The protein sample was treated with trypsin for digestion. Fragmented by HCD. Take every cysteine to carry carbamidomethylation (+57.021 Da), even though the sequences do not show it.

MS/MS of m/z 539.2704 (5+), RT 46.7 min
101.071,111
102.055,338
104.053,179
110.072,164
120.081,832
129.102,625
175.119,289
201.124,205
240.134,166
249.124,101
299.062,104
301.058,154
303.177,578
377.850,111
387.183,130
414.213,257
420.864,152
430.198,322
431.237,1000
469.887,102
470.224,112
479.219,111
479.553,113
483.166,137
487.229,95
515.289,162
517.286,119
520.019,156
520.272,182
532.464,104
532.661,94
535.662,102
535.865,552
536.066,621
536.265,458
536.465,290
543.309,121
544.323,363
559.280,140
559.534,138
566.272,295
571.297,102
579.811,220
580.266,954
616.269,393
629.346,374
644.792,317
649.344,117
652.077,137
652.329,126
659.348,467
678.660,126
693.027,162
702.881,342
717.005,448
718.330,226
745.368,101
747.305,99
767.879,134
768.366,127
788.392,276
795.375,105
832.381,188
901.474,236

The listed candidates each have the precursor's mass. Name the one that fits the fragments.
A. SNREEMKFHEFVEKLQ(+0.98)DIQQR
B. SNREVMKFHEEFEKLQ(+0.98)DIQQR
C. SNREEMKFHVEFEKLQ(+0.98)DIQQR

A
Matched b and y ions stand at 25 for A, 13 for B and 19 for C.

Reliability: high
Peak identities: [(175.12, "y1 +R"), (303.18, "y2 +Q"), (431.24, "y3 +Q"), (544.32, "y4 +I"), (659.35, "y5 +D"), (788.39, "y6 +Q(+0.98)"), (901.47, "y7 +L"), (515.29, "y8²⁺ +K"), (579.81, "y9²⁺ +E"), (629.35, "y10²⁺ +V"), (702.88, "y11²⁺ +F"), (649.34, "y15³⁺"), (693.03, "y16³⁺ +M"), (487.23, "b4"), (616.27, "b5 +E"), (747.31, "b6 +M"), (580.27, "b9²⁺ +KFH"), (387.18, "b9³⁺"), (644.79, "b10²⁺ +E"), (430.20, "b10³⁺"), (718.33, "b11²⁺ +F"), (479.22, "b11³⁺"), (832.38, "b13²⁺ +VE"), (678.66, "b16³⁺ +KLQ(+0.98)"), (717.01, "b17³⁺ +D"), (414.21, "y3-NH3"), (571.30, "y9-NH3²⁺"), (535.66, "precursor-H2O⁵⁺"), (535.87, "precursor-NH3⁵⁺"), (101.07, "Q immonium"), (102.06, "E immonium"), (104.05, "M immonium"), (110.07, "H immonium"), (120.08, "F immonium"), (479.55, "b11³⁺ iso1"), (536.07, "precursor-NH3⁵⁺ iso1"), (536.27, "precursor-NH3⁵⁺ iso2"), (536.47, "precursor-NH3⁵⁺ iso3")]